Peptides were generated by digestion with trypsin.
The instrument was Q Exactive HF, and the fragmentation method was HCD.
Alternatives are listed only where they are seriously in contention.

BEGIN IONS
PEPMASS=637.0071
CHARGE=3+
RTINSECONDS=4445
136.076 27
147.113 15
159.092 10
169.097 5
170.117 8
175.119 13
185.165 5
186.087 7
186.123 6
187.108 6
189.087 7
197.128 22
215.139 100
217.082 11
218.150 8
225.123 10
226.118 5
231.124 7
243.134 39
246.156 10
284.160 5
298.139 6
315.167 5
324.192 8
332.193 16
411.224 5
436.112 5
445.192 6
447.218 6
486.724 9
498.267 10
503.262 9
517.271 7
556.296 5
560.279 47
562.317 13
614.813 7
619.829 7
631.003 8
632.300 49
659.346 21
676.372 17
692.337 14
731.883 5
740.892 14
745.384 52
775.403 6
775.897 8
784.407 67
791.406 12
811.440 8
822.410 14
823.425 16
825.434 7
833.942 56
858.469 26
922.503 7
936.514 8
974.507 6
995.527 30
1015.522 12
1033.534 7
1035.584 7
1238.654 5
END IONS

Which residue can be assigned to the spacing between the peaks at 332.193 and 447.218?
Subtraction gives 115.025, which matches the residue mass of aspartate (D) (115.027).

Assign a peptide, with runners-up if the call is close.
EIVSELN(deam)KHIIGQDNAK (firm, 99%)

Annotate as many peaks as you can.
147.113 = y(1) | 218.150 = y(2) | 332.193 = y(3) | 447.218 = y(4) | 632.300 = y(6) | 745.384 = y(7) | 858.469 = y(8) | 995.527 = y(9) | 498.267 = y(9)^2 | 562.317 = y(10)^2 | 1238.654 = y(11) | 619.829 = y(11)^2 | 676.372 = y(12)^2 | 740.892 = y(13)^2 | 784.407 = y(14)^2 | 833.942 = y(15)^2 | 556.296 = y(15)^3 | 243.134 = b(2) | 315.167 = y(3)-17 | 731.883 = y(13)-18^2 | 775.403 = y(14)-18^2 | 775.897 = y(14)-17^2 | 825.434 = y(15)-17^2 | 225.123 = b(2)-18 | 324.192 = b(3)-18 | 411.224 = b(4)-18 | 1033.534 = b(9)-18 | 517.271 = b(9)-18^2 | 215.139 = a(2) | 631.003 = parent-18^3 | 169.097 = VS-18 internal | 186.087 = GQ internal | 187.108 = VS internal | 189.087 = SE-28 internal | 217.082 = SE internal | 445.192 = SELN(deam) internal